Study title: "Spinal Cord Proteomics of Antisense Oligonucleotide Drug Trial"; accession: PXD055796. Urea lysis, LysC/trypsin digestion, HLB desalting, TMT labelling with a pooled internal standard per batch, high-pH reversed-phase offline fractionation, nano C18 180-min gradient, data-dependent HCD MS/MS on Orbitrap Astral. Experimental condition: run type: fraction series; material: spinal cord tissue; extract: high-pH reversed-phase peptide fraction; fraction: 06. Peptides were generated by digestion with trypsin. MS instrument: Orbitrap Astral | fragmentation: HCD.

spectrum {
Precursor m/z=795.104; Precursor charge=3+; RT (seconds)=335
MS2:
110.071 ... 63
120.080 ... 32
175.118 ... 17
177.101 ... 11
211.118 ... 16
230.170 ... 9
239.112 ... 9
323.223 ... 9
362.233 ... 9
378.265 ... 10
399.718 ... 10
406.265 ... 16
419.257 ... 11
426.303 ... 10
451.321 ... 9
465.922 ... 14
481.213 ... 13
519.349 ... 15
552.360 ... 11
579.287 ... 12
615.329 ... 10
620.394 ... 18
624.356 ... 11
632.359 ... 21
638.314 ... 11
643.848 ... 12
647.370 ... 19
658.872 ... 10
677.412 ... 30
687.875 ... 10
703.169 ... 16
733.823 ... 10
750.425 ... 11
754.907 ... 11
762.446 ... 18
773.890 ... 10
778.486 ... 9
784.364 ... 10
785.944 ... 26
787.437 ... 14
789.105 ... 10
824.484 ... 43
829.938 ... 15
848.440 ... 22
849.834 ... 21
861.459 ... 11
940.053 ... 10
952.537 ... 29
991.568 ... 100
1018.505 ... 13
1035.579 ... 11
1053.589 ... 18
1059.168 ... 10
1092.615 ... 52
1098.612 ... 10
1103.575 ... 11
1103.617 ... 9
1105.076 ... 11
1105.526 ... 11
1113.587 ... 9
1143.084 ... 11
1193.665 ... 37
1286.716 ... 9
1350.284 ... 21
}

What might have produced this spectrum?
1. (+304.21)-TITGFQTHTTPVLLAHGER	high, 99%

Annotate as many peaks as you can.
110.071 (imm H), 120.080 (imm F), 175.118 (y1), 211.118 (int TH-28), 239.112 (int TH), 378.265 (a1), 406.265 (b1), 481.213 (y4-17), 519.349 (b2), 620.394 (b3), 677.412 (b4), 687.875 (b10-18^2), 789.105 (precursor-18^3), 824.484 (b5), 952.537 (b6), 991.568 (y9), 1035.579 (b7-18), 1053.589 (b7), 1092.615 (y10), 1193.665 (y11)

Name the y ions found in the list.
y1, y9, y10 and y11.